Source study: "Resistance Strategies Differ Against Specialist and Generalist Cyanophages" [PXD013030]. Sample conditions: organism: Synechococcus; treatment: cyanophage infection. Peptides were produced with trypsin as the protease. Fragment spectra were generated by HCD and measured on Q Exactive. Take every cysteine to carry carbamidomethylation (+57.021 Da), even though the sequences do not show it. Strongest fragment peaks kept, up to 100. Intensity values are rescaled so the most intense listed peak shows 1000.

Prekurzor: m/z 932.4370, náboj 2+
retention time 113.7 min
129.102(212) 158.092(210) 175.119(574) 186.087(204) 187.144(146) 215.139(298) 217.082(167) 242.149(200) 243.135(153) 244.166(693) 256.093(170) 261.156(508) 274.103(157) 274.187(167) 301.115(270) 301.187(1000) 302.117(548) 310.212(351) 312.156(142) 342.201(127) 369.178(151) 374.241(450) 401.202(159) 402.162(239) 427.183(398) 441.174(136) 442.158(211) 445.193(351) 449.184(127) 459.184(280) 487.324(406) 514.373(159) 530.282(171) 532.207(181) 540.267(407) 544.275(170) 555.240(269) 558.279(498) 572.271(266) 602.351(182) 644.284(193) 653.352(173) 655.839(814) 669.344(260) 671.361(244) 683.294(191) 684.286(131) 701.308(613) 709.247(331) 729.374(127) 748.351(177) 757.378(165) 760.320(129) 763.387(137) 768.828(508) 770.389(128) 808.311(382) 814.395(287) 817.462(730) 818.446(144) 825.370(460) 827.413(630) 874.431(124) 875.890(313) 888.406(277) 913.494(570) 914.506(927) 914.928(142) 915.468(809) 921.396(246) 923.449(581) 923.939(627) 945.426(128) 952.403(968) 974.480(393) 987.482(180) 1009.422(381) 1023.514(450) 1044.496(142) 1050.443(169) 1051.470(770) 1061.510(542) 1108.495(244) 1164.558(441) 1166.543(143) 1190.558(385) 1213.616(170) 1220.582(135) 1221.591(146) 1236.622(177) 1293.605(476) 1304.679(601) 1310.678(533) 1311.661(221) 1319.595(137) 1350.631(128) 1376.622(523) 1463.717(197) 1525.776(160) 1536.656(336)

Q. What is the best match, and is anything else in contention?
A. ITLCGEESFGTGSNHVR, 99%

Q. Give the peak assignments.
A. 827.413 -> y8, 175.119 -> y1, 1061.510 -> y10, 1376.622 -> y13, 768.828 -> y14^2, 825.370 -> y15^2, 974.480 -> y9, 1190.558 -> y11, 310.212 -> b3-H2O, 1536.656 -> y14, 875.890 -> y16^2, 215.139 -> b2, 669.344 -> y6, 158.092 -> y1-NH3, 274.187 -> y2, 187.144 -> a2, 1319.595 -> y12, 760.320 -> y14-NH3^2, 770.389 -> y7

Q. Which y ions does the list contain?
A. y1, y2, y6, y7, y8, y9, y10, y11, y12, y13, y14, y15 and y16.

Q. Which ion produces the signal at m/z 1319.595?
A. The annotation at m/z 1319.595 is y12, which stands for the last 12 residues (EESFGTGSNHVR), charge 1+.

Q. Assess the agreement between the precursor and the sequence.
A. Theoretical m/z 932.4363; mass error +0.7 ppm.